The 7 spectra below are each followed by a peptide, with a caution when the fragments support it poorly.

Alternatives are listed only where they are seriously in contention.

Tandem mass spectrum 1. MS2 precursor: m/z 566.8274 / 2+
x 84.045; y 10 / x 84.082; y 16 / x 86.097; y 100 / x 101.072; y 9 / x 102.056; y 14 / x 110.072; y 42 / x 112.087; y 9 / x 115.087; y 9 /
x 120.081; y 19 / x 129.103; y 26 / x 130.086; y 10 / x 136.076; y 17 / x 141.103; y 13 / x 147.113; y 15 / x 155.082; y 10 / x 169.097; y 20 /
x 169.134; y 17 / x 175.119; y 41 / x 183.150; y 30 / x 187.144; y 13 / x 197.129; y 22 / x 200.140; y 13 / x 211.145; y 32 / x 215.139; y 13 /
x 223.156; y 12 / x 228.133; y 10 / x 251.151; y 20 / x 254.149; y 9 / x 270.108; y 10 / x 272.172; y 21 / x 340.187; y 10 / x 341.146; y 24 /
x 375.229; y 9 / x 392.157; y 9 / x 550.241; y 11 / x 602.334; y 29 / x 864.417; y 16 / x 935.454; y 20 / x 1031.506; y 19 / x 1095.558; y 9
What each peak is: y(1) (147.113), y(3) (375.229), b(2) (215.139), y(1)-18 (129.103), y(1)-17 (130.086), b(2)-18 (197.129), a(2) (187.144), imm. E-18 (84.045), imm. K-17 (84.082), imm. L/I (86.097), imm. E (102.056)
Leading candidate: LTTETLVVEK
ID confidence: weak
Runners-up: none in contention
Neutral mass: 1131.640 Da

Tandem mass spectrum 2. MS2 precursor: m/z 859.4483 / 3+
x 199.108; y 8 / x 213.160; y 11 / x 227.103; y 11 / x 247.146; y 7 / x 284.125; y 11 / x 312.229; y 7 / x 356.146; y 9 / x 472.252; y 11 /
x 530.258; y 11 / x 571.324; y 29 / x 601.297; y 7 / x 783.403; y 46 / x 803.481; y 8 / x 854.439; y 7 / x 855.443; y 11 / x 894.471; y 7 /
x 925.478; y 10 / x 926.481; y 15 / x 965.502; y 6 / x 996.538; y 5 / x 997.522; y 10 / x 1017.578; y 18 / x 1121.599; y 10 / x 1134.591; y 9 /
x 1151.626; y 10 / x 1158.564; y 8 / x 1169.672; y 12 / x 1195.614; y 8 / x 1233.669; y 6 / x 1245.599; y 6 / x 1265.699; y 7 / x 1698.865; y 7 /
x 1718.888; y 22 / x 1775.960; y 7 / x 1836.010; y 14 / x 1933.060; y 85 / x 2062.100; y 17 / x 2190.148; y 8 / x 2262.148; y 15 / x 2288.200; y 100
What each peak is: y(7) (803.481), y(16) (1836.010), y(17) (1933.060), y(18) (2062.100), y(20) (2288.200), internal PEE (356.146)
Leading candidate: SAQPEEPPEELVPRPDLAFPSLR selected as M+2
ID confidence: very weak
Runners-up: PGGLLVASEGGLSSRMLPRDFGFGR (very weak)
More than one peptide fits the precursor and some of the fragments.
Neutral mass: 2575.323 Da (M+2 peak)

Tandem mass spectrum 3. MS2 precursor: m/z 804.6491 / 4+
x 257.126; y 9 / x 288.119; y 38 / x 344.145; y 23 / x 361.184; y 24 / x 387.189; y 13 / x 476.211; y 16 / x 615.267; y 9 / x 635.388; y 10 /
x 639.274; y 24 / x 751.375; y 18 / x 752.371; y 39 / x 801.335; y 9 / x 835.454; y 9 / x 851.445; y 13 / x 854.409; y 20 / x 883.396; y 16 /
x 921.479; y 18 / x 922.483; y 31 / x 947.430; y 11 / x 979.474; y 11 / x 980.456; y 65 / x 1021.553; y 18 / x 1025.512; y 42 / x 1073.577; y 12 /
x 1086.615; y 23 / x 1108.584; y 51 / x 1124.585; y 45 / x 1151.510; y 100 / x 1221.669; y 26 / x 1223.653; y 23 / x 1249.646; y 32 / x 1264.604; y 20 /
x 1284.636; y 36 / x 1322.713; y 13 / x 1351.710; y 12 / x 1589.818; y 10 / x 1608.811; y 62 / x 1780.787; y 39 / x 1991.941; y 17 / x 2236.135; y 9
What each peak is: y(3) (361.184), y(4) (476.211), y(5) (639.274), y(7) (883.396), y(8) (980.456), y(16) (1780.787), y(17)^2 (947.430), b(6) (635.388), b(8)-18 (835.454)
Leading candidate: ALIHTVSMNGVVVIGEGEKDNAPMLYN(+0.98)GER selected as M+1
ID confidence: weak
Runners-up: none in contention
Neutral mass: 3214.567 Da (M+1 peak)

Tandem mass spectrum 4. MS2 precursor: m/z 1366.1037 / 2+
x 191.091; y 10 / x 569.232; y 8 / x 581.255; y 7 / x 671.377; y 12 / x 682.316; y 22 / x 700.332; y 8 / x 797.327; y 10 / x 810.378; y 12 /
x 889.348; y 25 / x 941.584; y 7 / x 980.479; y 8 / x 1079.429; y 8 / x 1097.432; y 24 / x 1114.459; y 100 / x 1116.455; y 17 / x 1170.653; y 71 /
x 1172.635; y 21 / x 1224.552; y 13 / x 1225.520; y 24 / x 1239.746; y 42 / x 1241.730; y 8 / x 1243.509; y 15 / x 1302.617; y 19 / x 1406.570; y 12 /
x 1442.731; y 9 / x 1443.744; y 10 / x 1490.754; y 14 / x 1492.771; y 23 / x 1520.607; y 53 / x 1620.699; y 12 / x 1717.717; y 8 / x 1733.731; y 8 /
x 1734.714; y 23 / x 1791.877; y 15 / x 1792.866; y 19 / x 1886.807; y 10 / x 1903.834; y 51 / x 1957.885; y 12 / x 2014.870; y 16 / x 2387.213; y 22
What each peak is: y(8) (889.348), y(10) (1114.459), y(11) (1243.509), y(12) (1406.570), y(13) (1520.607), y(15) (1733.731), y(17) (1903.834), b(9) (700.332), y(10)-17 (1097.432), y(17)-17 (1886.807), y(18)-17 (2014.870), b(8)-18 (569.232), b(9)-18 (682.316), b(10)-18 (810.378), b(12)-18 (980.479), internal PQHSM (581.255)
Leading candidate: GAAGN(+0.98)GTGLQGLNVNYEPQHSMSEGNQ
ID confidence: strong
Runners-up: none in contention
Mods: deamidation on N5; Neutral mass: 2730.193 Da

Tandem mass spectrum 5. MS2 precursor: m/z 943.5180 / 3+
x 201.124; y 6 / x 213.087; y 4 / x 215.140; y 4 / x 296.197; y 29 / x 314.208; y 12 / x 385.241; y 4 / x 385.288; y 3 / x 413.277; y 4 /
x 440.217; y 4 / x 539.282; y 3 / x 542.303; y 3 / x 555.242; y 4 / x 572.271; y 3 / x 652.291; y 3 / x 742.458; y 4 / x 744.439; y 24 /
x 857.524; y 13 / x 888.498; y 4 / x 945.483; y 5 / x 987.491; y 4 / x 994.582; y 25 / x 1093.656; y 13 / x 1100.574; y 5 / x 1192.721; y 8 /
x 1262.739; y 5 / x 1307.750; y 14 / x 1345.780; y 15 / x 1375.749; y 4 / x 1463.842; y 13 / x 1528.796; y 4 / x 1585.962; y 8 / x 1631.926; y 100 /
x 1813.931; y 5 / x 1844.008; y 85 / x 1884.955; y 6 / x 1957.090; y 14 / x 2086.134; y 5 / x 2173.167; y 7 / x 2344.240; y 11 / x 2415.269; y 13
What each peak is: y(7) (744.439), y(8) (857.524), y(9) (994.582), y(10) (1093.656), y(11) (1192.721), y(12) (1307.750), y(14) (1463.842), y(16) (1631.926), y(18) (1844.008), y(19) (1957.090), y(20) (2086.134), y(21) (2173.167), y(23) (2344.240), y(24) (2415.269), b(2) (201.124), b(3) (314.208), b(4) (413.277), b(3)-18 (296.197), internal PD (213.087), internal TL (215.140), internal PAGVD (440.217), internal PAGVDV (539.282)
Leading candidate: VTLVAGNSELPDPAGVDVVHIGTAVQLR selected as M+1
ID confidence: very strong
Runners-up: none in contention
Mods: none; Neutral mass: 2827.532 Da (M+1 peak)

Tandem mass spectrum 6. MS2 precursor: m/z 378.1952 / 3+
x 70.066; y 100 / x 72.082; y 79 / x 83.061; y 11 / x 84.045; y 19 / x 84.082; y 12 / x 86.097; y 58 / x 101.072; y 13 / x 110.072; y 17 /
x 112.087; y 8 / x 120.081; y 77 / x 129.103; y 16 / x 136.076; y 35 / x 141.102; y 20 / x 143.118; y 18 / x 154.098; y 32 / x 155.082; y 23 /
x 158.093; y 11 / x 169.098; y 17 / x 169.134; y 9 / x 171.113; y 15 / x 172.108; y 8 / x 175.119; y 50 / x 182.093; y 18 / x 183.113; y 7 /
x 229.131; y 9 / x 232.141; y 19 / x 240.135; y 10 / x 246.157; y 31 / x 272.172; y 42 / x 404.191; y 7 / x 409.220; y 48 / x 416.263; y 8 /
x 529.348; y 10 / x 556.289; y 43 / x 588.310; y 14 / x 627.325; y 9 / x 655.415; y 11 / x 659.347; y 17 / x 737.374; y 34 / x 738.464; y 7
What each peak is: nothing assigned
Leading candidate: no confident match
Neutral mass: 1131.564 Da

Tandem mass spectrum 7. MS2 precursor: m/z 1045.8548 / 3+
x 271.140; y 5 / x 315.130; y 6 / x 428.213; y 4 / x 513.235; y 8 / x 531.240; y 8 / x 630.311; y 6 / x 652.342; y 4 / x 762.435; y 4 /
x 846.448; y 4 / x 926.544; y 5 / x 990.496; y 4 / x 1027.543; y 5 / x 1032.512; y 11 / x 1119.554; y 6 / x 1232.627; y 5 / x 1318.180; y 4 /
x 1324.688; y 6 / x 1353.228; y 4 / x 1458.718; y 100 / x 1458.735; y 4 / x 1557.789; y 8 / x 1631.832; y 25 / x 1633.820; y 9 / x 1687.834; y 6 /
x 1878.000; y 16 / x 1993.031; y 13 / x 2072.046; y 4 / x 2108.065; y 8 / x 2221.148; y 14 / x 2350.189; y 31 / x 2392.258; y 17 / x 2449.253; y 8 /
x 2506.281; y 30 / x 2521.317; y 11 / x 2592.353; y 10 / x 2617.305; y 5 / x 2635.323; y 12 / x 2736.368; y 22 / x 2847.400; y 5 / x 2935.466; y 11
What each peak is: y(7) (926.544), y(14)^2 (846.448), y(16) (1878.000), y(17) (1993.031), y(18) (2108.065), y(19) (2221.148), y(20) (2350.189), y(21) (2449.253), y(22) (2506.281), y(23) (2635.323), y(24) (2736.368), y(26) (2935.466), b(3) (271.140), y(23)-18 (2617.305), y(25)-17 (2847.400), internal ALDQ (428.213)
Leading candidate: AQAQTEGVELDDSVHSLEALDQLRPAWR selected as M+1
ID confidence: strong
Runners-up: none in contention
Mods: none; Neutral mass: 3134.543 Da (M+1 peak)

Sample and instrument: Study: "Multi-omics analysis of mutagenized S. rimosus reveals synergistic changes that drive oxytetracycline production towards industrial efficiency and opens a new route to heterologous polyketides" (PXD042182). The analysed material came from Streptomyces rimosus subsp. rimosus. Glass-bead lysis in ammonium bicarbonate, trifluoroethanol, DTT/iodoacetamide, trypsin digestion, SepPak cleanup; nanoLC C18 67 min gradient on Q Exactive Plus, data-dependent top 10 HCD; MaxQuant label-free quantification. The peptides come from proteins digested with trypsin. Note that fragments of known charge are reported as if singly charged.